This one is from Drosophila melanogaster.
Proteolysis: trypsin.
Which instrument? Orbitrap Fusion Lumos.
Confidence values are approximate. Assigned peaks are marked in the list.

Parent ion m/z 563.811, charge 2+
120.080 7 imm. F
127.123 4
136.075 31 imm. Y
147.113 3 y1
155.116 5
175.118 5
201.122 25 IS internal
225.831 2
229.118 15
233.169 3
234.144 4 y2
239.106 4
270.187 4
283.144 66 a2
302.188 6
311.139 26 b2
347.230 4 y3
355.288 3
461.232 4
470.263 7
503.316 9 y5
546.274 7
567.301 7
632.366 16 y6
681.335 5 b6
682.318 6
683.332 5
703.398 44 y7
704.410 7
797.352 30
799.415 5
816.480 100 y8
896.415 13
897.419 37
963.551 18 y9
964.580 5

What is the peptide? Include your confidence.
{"YFLAEGVISK": "near certain"}

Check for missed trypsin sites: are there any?
None present.